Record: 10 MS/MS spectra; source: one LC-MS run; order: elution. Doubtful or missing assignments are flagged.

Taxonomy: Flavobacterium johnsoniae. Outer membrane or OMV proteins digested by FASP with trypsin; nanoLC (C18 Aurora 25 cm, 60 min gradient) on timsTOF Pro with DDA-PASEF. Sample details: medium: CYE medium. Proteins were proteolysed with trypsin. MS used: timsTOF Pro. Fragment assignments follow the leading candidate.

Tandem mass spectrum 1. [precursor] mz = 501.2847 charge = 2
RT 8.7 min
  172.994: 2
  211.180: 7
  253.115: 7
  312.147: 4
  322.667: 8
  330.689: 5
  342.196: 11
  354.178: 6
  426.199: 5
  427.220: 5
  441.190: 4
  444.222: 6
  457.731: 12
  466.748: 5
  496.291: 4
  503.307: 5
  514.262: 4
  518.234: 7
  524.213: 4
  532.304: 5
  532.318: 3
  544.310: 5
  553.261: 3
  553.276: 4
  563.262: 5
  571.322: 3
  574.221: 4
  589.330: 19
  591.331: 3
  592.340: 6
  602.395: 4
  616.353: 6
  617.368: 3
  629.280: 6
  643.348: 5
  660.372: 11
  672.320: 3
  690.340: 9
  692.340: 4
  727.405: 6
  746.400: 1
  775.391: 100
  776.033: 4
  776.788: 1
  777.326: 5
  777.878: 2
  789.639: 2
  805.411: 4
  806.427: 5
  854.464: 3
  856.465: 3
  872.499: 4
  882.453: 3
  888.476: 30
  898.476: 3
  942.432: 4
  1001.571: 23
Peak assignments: 330.689 y7^2; 342.196 b3; 532.304 y6; 643.348 y7-17; 660.372 y7; 775.391 y8; 888.476 y9
Ranking:
1. IIDQGAGISK: 60%
2. another sequence or form: 40%

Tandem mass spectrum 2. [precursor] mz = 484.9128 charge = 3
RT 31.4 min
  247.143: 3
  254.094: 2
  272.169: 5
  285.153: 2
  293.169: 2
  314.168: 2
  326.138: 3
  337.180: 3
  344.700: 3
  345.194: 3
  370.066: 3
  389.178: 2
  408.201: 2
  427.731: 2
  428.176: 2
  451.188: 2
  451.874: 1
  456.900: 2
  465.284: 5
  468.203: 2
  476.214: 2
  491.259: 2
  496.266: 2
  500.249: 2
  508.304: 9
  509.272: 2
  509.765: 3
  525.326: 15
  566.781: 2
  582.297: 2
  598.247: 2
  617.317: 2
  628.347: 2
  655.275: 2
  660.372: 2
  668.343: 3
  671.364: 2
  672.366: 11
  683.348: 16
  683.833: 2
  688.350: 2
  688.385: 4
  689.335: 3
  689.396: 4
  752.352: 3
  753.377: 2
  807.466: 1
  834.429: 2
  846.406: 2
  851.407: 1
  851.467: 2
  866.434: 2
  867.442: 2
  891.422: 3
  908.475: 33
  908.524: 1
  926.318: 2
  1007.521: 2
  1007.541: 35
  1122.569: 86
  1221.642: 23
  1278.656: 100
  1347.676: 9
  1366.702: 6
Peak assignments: none made
Ranking: no reliable match

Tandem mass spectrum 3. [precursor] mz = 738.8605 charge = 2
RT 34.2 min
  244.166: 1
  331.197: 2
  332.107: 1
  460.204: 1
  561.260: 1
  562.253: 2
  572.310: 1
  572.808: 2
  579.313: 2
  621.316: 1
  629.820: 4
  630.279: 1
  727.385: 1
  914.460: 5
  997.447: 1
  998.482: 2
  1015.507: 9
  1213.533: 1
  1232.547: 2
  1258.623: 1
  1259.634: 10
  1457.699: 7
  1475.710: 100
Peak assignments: none made
Ranking: unidentified

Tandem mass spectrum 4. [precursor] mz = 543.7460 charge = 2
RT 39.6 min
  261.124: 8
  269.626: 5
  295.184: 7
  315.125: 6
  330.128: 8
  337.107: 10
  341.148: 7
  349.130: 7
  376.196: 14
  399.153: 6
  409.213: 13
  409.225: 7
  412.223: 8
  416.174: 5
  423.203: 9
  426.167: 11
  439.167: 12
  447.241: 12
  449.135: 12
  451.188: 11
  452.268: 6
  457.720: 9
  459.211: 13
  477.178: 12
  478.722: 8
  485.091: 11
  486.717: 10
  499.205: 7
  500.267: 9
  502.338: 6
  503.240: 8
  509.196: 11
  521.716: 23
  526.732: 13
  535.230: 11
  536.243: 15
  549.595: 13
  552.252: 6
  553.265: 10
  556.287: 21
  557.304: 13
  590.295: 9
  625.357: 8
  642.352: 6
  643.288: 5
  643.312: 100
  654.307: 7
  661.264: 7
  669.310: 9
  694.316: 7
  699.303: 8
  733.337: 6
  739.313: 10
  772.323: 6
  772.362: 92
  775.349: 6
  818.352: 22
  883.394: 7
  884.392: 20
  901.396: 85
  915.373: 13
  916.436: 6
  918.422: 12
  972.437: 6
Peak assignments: none made
Ranking: no peptide assigned

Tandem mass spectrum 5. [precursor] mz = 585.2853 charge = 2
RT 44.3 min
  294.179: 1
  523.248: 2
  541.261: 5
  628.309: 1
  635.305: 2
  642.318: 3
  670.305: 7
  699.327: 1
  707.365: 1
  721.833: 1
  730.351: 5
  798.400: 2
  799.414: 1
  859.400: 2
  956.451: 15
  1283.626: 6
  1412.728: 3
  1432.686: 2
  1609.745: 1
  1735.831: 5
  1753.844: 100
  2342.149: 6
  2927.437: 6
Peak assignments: none made
Ranking: unassigned

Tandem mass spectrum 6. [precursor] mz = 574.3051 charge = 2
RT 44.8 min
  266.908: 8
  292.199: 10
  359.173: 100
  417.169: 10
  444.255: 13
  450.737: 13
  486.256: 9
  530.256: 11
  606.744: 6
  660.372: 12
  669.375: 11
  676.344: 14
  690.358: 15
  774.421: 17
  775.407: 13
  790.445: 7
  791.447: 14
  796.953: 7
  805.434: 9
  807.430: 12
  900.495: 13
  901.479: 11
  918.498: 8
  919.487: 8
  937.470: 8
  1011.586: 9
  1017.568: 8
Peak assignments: 359.173 b3; 450.737 y8-17^2; 676.344 y6
Ranking:
1. MVQLTGEELK: 25%
2. another sequence or form: 75%

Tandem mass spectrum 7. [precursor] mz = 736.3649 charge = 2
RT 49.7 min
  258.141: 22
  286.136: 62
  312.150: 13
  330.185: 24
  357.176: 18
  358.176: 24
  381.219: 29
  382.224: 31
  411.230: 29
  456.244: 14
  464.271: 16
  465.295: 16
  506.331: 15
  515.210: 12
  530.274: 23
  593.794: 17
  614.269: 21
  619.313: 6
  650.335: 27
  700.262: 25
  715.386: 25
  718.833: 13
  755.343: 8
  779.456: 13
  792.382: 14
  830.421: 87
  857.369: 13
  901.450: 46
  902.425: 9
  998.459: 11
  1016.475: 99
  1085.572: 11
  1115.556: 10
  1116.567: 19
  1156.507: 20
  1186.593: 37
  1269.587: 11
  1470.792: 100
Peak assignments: none made
Ranking: none found

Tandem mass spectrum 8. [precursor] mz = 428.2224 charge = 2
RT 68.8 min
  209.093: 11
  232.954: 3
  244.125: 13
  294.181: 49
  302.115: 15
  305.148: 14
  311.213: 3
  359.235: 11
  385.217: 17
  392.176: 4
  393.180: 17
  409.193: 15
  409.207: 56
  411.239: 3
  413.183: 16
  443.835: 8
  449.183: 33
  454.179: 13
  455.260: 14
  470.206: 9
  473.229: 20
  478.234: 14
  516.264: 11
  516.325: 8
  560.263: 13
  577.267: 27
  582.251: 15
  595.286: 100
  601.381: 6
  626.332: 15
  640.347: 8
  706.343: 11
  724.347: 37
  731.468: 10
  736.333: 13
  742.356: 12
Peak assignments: none made
Ranking: no confident match

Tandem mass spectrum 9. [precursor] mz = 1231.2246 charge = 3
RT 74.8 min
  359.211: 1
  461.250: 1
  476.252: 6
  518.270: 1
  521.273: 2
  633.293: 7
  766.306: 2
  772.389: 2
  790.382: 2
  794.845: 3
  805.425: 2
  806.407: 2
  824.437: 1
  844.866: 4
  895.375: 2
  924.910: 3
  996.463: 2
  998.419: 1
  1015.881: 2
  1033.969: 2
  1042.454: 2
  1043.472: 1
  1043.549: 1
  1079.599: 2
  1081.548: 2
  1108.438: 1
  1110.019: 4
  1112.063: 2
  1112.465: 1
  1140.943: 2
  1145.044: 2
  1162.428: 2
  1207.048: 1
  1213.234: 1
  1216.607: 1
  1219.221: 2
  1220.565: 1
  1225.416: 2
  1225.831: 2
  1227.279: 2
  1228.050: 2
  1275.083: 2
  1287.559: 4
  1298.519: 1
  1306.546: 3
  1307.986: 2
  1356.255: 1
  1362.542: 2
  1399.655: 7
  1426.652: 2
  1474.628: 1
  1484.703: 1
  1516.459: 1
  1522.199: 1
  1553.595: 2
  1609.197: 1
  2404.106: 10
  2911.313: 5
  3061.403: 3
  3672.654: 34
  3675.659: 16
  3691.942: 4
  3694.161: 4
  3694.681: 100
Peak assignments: none made
Ranking: unidentified
A peptide near this m/z would explain some peaks: LNFTFTVQKPEYDNFTGTNADGSTFDFNGNTAR (3+), giving 461.250 y4; 476.252 b4; 518.270 y5; 2404.106 b21; 2911.313 b26

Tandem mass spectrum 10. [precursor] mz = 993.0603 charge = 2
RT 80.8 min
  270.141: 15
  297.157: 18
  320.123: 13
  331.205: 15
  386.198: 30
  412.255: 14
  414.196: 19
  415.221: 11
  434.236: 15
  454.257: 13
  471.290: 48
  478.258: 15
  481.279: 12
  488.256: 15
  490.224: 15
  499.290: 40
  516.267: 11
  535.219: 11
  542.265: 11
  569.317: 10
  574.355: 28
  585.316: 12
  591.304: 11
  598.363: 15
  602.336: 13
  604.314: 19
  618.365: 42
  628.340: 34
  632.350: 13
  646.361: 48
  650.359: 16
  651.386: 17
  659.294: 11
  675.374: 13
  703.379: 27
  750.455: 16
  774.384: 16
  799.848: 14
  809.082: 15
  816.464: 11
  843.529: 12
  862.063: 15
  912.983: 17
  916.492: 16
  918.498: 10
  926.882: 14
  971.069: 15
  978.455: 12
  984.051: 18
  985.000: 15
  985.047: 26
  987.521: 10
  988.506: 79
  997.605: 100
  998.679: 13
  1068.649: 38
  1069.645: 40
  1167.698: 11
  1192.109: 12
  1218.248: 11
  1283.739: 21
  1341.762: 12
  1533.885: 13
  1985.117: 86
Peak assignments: none made
Ranking: none found
A peptide near this m/z would explain some peaks: GGSALLFGNVAPGGIVNLVTK (2+), giving 499.290 b6; 574.355 y5; 646.361 b7; 703.379 b8; 843.529 y8; 916.492 b10; 987.521 b11; 997.605 y10; 1068.649 y11